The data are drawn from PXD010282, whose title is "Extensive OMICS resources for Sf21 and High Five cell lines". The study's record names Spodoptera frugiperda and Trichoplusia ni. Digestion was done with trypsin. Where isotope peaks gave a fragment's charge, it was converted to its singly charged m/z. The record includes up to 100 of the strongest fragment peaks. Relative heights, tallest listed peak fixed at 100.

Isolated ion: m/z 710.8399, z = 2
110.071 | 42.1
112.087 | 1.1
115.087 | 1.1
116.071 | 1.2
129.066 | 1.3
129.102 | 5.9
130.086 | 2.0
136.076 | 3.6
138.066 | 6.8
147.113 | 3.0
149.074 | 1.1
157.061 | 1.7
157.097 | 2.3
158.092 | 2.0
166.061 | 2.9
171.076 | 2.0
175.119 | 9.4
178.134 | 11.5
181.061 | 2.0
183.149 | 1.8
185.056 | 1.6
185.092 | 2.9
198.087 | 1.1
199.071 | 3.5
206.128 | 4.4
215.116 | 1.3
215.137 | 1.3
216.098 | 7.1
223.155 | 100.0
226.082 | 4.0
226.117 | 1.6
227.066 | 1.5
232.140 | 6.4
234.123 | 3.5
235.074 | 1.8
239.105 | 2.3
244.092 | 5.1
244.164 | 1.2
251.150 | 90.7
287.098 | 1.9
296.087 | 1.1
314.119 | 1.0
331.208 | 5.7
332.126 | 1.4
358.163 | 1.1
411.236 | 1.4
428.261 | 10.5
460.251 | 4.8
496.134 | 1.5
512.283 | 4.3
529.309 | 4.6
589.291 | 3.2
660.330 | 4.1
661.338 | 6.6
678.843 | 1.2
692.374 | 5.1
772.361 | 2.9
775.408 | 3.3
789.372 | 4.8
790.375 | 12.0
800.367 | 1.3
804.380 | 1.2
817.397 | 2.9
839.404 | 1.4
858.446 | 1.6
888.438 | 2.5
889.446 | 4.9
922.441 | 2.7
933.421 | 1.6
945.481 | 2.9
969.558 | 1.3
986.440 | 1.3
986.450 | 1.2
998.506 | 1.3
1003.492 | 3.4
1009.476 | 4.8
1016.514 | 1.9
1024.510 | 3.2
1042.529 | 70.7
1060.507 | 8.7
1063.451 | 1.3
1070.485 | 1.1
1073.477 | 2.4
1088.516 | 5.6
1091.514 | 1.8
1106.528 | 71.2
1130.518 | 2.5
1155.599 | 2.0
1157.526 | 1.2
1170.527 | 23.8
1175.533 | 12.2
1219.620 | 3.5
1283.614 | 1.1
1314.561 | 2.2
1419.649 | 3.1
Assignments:
| m/z | ion |
|---|---|
| 175.119 | y1 |
| 232.140 | y2 |
| 331.208 | y3 |
| 428.261 | y4 |
| 529.309 | y5 |
| 692.374 | y6 |
| 839.404 | y7 |
| 986.440 | y8 |
| 1073.477 | y9 |
| 1170.527 | y10 |
| 1283.614 | y11 |
| 251.150 | b2 |
| 158.092 | y1-NH3 |
| 215.116 | y2-NH3 |
| 411.236 | y4-NH3 |
| 512.283 | y5-NH3 |
| 775.408 | y7-CH4SO |
| 922.441 | y8-CH4SO |
| 1009.476 | y9-CH4SO |
| 1106.528 | y10-CH4SO |
| 1219.620 | y11-CH4SO |
| 223.155 | a2 |
| 678.843 | parent-CH4SO^2 |
| 129.102 | internal-VG-CO |
| 157.097 | internal-VG |
| 185.092 | internal-PS |
| 235.074 | internal-SM[Oxidation] |
| 314.119 | internal-PSM[Oxidation]-H2O |
| 332.126 | internal-PSM[Oxidation] |
| 110.071 | imm(H) |
| 112.087 | imm(R-NH3) |
| 136.076 | imm(Y) |
Candidates:
1. HLPSM[Oxidation]M[Oxidation]YTPVGR (prob. 0.99)
Formula: C61H97N17O18S2
Calculated mass: 1419.6639 Da
Share of listed intensity explained: 61%
Bond coverage: 11 of 11
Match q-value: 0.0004
Measured neutral mass: 1419.665 Da